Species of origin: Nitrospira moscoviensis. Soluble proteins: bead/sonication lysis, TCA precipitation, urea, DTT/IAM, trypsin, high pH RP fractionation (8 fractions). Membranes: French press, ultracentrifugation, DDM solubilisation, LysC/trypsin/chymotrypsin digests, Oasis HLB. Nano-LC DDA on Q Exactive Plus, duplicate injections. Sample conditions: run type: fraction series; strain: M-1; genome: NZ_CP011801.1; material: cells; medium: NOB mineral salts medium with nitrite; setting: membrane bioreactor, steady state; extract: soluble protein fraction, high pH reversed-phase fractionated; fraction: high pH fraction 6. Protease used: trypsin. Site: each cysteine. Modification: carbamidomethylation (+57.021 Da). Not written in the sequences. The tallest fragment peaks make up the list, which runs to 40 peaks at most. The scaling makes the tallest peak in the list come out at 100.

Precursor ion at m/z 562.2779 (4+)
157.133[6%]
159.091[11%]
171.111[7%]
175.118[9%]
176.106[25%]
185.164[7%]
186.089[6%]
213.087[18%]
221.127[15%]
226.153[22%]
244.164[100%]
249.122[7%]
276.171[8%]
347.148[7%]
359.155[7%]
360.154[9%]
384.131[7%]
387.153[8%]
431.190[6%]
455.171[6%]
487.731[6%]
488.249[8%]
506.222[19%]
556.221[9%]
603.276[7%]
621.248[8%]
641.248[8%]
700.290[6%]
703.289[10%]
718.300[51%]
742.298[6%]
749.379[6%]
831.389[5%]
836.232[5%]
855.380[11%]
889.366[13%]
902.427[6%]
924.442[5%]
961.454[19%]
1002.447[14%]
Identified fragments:
mz,ion
244.16,y(2)
749.38,y(6)
961.45,y(8)
249.12,b(2)
703.29,b(6)
889.37,b(7)
1002.45,b(8)
226.15,y(2)-H2O
221.13,a(2)
359.16,int(KDD)
360.15,int(PDF)
384.13,int(DMH)
455.17,int(DMHA)
488.25,int(PDFK)
506.22,int(DFKD)
603.28,int(PDFKD)
718.30,int(PDFKDD)
159.09,imm W
Best hit: FTDMHAWIVALPDFKDDPK [probable]
PTMs: none
Molecular formula: C105H152N24O29S
Theoretical neutral mass: 2245.0878 Da
Intensity explained: 65%
Bond coverage: 7 of 18
From protein: Iron-sulfur cluster assembly protein IscX (iscX, A0A0K2GIC7)
Taxon: Nitrospira moscoviensis
Residues whose order the peaks leave open: F1-T2, D3-A6, V9-L11, P12-D13, F14-D17, P18-K19